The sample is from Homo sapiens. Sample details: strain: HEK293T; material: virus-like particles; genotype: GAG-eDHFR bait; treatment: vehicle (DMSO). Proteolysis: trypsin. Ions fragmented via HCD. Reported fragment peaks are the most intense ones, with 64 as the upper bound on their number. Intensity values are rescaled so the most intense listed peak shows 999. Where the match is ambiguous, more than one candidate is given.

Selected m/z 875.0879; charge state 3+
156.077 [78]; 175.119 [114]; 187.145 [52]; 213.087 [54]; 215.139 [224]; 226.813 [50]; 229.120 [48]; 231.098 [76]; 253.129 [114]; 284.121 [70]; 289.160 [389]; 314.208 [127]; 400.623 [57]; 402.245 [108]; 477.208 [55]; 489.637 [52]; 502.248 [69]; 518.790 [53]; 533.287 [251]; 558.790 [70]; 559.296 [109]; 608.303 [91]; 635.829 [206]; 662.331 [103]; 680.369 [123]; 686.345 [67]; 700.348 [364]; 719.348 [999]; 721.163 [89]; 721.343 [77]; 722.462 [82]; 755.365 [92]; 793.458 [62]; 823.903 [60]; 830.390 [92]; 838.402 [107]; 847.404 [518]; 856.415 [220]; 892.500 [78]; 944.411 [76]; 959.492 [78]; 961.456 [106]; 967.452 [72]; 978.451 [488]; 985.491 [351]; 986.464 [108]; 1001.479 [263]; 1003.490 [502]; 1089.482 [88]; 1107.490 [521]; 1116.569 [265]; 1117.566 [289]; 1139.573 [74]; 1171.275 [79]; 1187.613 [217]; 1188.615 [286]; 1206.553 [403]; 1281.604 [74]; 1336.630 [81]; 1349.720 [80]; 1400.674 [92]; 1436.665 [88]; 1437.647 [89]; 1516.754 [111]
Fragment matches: y6+ at 719.348, y9+ at 1107.490, y7+ at 847.404, b8+ at 1003.490, y8+ at 978.451, y10+ at 1206.553, y2+ at 289.160, b12-H2O++ at 700.348, b8-H2O+ at 985.491, b9+ 13C at 1117.566, b10+ 13C at 1188.615, b9+ at 1116.569, y4+ at 533.287, a2+ at 215.139, b7+ at 856.415, b10+ at 1187.613, b11-H2O++ at 635.829, y1+ at 175.119, b13+ at 1516.754, y3+ at 402.245, b7-H2O+ at 838.402, y5+ at 662.331, b6+ at 755.365, y7-NH3+ at 830.390, b5+ at 608.303, y12+ at 1436.665, y9-H2O+ at 1089.482, int TE at 231.098, b9++ at 558.790, b8++ at 502.248, b4-H2O+ at 477.208, int TE-H2O at 213.087, int DI at 229.120
Hits:
* ELHDIFTFLATEVEMQGEMINR, 99%
Modified residues: none; Calculated monoisotopic mass: 2622.2458 Da; Mass error: -1.5 ppm; Species: Homo sapiens; Residues the ladder does not order: E1-I5, T11-E12